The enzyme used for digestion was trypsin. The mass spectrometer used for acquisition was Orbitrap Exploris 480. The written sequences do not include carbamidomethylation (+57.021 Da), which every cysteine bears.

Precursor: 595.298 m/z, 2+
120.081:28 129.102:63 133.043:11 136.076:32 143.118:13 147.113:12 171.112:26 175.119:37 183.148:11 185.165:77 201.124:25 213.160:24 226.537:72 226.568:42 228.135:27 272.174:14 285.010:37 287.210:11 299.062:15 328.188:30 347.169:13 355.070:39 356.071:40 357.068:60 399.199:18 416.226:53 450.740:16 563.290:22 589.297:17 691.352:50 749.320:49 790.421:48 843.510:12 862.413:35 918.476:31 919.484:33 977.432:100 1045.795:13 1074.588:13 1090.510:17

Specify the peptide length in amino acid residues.
The peptide is 10 residues long.

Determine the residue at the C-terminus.
It is arginine (R).

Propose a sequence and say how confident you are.
VLDLCIEGDR
Match probability: 99%
Competing matches: none

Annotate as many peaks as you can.
175.119 [y1+], 347.169 [y3+], 589.297 [y5+], 749.320 [y6+], 862.413 [y7+], 977.432 [y8+], 1090.510 [y9+], 213.160 [b2+], 328.188 [b3+], 185.165 [a2+], 133.043 [immonium C(cam)]
Likely interfering peptide: LGVQVQFPGSR, 2+, precursor 594.33. Ions: 171.112 [b2+], 416.226 [y4+], 563.290 [y5+], 691.352 [y6+], 790.421 [y7+], 918.476 [y8+]